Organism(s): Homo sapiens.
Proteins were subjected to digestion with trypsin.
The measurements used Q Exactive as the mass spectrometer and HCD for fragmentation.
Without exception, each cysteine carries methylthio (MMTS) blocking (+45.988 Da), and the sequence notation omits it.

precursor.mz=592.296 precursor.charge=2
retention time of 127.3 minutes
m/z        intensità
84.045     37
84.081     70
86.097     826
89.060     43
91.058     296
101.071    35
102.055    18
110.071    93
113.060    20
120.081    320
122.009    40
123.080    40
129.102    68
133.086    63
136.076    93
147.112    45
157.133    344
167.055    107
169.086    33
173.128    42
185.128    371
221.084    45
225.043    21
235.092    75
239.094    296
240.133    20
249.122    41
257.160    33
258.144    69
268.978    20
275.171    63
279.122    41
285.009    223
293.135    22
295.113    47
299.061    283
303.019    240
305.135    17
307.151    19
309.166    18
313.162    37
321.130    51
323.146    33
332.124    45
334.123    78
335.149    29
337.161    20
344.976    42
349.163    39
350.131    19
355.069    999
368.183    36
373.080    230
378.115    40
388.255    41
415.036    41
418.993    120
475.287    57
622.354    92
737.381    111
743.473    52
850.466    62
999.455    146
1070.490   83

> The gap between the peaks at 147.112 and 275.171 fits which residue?
The gap is 128.059, which matches glutamine (Q), residue mass 128.059.

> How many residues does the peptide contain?
10 residues.

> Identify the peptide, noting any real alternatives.
IACLDFSLQK, 0.99

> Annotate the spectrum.
imm(L/I) 86.097
b2+ 185.128
a2+ 157.133
imm(F) 120.081
y8+ 999.455
y6+ 737.381
y5+ 622.354
y9+ 1070.490
b3+ 334.123
imm(K-NH3) 84.081
y2-NH3+ 258.144
y1-H2O+ 129.102
y2+ 275.171
y7+ 850.466
y4+ 475.287
y1+ 147.112
internal DFS-H2O 332.124
y3+ 388.255
internal CLD 378.115
imm(Q-NH3) 84.045
imm(Q) 101.071
y2-H2O+ 257.160
internal DFS 350.131

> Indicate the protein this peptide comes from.
T-complex protein 1 subunit alpha (TCP1, P17987), residues 234 to 243.

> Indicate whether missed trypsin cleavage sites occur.
None were missed.